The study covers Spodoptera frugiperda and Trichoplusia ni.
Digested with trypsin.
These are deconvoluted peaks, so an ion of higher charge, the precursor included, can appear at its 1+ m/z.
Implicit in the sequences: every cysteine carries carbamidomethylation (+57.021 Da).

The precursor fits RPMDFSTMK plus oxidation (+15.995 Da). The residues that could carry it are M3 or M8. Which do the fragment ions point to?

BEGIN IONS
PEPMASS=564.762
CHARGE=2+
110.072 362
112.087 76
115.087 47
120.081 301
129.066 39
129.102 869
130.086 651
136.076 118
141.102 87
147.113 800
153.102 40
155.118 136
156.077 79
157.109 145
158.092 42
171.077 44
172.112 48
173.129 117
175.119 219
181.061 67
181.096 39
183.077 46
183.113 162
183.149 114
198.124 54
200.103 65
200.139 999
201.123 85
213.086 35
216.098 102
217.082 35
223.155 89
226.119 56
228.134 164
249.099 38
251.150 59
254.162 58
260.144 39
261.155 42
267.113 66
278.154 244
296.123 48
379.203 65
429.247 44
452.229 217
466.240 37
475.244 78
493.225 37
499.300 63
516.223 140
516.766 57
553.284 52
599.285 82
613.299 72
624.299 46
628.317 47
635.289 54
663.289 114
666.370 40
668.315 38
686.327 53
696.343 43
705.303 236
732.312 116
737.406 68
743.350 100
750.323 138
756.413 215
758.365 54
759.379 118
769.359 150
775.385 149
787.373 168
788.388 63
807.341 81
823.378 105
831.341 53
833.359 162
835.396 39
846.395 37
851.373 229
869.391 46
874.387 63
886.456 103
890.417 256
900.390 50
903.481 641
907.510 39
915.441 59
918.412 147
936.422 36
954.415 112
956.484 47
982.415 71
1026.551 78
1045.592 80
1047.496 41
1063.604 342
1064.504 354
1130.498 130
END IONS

What is seen for y2 at 278.154, b4 at 516.223 and b7 at 851.373 fits M3 and does not fit M8. It is on M3, making the peptide RPM[Oxidation]DFSTMK.

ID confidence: very strong, 99%
Fragment annotation: y1 147.113; y2 278.154; y3 379.203; y4 466.240; y5 613.299; b2 254.162; b4 516.223; b5 663.289; b6 750.323; b7 851.373; b8 982.415; y1-H2O 129.102; y1-NH3 130.086; y2-H2O 260.144; y8-H2O 954.415; b4-CH4SO 452.229; b6-CH4SO 686.327; b6-H2O 732.312; b7-CH4SO 787.373; b7-H2O 833.359; b8-CH4SO 918.412; a7 823.378; Imm-R-NH3 112.087; Imm-F 120.081